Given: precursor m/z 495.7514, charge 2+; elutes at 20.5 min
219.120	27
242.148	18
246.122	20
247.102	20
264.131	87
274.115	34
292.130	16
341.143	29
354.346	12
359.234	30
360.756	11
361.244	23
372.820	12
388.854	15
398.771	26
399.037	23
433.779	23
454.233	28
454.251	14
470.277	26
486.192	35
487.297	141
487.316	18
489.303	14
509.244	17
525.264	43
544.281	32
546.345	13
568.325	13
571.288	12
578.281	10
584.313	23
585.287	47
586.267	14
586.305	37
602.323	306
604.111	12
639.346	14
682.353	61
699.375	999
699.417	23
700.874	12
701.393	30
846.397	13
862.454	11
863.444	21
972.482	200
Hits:
- QYPDQLAR (secure)
Modified residues: none; Elemental formula: C43H67N13O14; Backbone bonds with an ion: 5 of 7; From protein: ATP-dependent protease subunit HslV (hslV, Q9A239); Species: Caulobacter vibrioides; Measured neutral mass: 989.488 Da
Explained peaks: 359.234 y3; 487.297 y4; 602.323 y5; 699.375 y6; 862.454 y7; 292.130 b2; 470.277 y4-NH3; 584.313 y5-H2O; 682.353 y6-NH3; 274.115 b2-H2O; 486.192 b4-H2O; 264.131 a2; 242.148 int(QL); 341.143 int(PDQ); 525.264 int(PDQLA)

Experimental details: Species: Caulobacter vibrioides NA1000. Conditions of this sample: strain: NA1000; medium: PYE. Proteins were digested with trypsin. Analysis was carried out on timsTOF Pro.